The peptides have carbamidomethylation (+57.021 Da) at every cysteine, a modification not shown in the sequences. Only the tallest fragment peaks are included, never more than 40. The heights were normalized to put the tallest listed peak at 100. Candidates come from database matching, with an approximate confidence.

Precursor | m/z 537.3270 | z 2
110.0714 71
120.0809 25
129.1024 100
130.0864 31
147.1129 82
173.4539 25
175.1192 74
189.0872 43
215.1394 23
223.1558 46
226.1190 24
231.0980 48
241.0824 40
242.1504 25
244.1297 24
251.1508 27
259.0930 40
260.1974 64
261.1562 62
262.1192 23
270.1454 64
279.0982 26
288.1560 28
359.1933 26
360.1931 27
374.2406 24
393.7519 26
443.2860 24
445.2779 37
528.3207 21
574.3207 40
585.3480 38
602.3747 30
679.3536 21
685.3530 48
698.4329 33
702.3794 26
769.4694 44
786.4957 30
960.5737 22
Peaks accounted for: y1 (175.12), b3-H2O (270.15), y7-NH3 (769.47), b2 (189.09), y5-NH3 (585.35), y6-NH3 (698.43), y5 (602.37), y7 (786.50), b3 (288.16), b4 (359.19), y7^2 (393.75), y8^2 (443.29), p-H2O^2 (528.32)
Putative peptide: STVALTGIRR
Reliability: 0.99
Lower-ranked matches: none close
Chemical formula: C45H84N16O14 | Calculated mass: 1072.6353 Da | Precursor mass error: +3.9 ppm | Cleavages seen: 5 of 9 | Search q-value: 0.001 | From protein: Heavy metal translocating P-type ATPase (HMPREF0397_1123, D5RD38) | Species: Fusobacterium nucleatum | Precursor neutral mass: 1072.639 Da | Residues whose order the peaks leave open: S1-T2, T6-R9

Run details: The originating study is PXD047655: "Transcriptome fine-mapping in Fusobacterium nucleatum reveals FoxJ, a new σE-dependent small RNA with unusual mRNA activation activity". Sampled organism(s): Fusobacterium nucleatum subsp. nucleatum ATCC 23726. Conditions of this sample: strain: ATCC 23726; material: cells; genome: NZ_CP028109.1. For digestion, trypsin was used. Recorded with HCD fragmentation (instrument: Orbitrap Fusion).